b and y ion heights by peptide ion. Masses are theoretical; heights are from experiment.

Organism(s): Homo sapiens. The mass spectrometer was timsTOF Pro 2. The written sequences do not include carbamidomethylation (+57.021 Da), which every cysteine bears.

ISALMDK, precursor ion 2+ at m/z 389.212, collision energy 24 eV
262.140:17 (y2)
272.160:16 (b3)
393.180:30 (y3)
506.264:12 (y4)
577.301:21 (y5)
631.312:11 (b6)
664.333:100 (y6)

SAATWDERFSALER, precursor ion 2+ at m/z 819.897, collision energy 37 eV
331.161:56 (b4)
488.283:100 (y4)
575.315:32 (y5)
632.267:60 (b6)
722.383:58 (y6)
917.411:83 (b8)
1007.527:49 (y8)
1064.480:79 (b9)
1122.554:60 (y9)
1151.512:23 (b10)
1222.549:48 (b11)
1464.675:40 (b13)

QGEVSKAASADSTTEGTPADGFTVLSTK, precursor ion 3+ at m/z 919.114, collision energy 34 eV
315.130:41 (b3)
315.166:44 (b6(2+))
335.193:53 (y3)
448.277:45 (y4)
547.345:43 (y5)
566.267:42 (b12(2+))
568.303:73 (y11(2+))
616.791:54 (b13(2+))
618.827:41 (y12(2+))
629.325:17 (b6)
647.338:68 (y13(2+))
648.393:47 (y6)
667.315:75 (b14(2+))
700.362:50 (b7)
711.859:41 (y14(2+))
731.836:67 (b15(2+))
760.347:37 (b16(2+))
771.400:25 (b8)
795.461:14 (y7)
810.871:100 (b17(2+))
812.907:9 (y16(2+))
852.483:43 (y8)
858.432:25 (b9)
859.397:39 (b18(2+))
894.916:34 (b19(2+))
929.469:15 (b10)
949.455:40 (y19(2+))
952.429:41 (b20(2+))
967.509:66 (y9)
980.940:34 (b21(2+))
1038.547:58 (y10)
1044.496:29 (b11)
1054.474:21 (b22(2+))
1104.998:51 (b23(2+))
1131.528:29 (b12)
1135.599:66 (y11)
1154.532:32 (b24(2+))
1171.572:25 (y24(2+))
1211.074:39 (b25(2+))
1232.575:53 (b13)
1236.647:17 (y12)
1293.668:24 (y13)
1333.623:25 (b14)
1422.711:9 (y14)
1519.687:53 (b16)
1620.735:7 (b17)

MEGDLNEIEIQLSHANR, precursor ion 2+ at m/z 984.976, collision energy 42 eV
360.199:39 (y3)
497.258:64 (y4)
546.223:32 (b5)
584.290:65 (y5)
660.266:84 (b6)
697.374:42 (y6)
789.308:64 (b7)
825.433:100 (y7)
902.392:47 (b8)
938.517:31 (y8)
1031.435:62 (b9)
1067.559:55 (y9)
1144.519:13 (b10)
1385.662:38 (b12)
1472.694:40 (b13)

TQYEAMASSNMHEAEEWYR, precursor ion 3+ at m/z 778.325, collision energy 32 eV
230.114:21 (b2)
338.182:2 (y2)
393.177:15 (b3)
427.196:2 (y6(2+))
522.219:14 (b4)
524.262:2 (y3)
560.246:2 (y8(2+))
593.257:12 (b5)
625.767:2 (y9(2+))
653.304:3 (y4)
676.274:1 (b12(2+))
682.788:2 (y10(2+))
724.297:5 (b6)
726.304:6 (y11(2+))
740.795:1 (b13(2+))
769.820:10 (y12(2+))
776.314:1 (b14(2+))
782.347:2 (y5)
795.334:4 (b7)
805.339:28 (y13(2+))
840.835:1 (b15(2+))
853.384:4 (y6)
870.859:21 (y14(2+))
882.366:3 (b8)
905.356:1 (b16(2+))
906.377:27 (y15(2+))
969.398:1 (b9)
970.899:28 (y16(2+))
982.427:4 (y7)
998.396:2 (b17(2+))
1052.430:100 (y17(2+))
1079.928:1 (b18(2+))
1083.441:1 (b10)
1116.460:1 (y18(2+))
1119.485:2 (y8)
1214.482:1 (b11)
1250.526:1 (y9)
1364.569:1 (y10)
1451.601:1 (y11)
1538.633:1 (y12)
1609.670:1 (y13)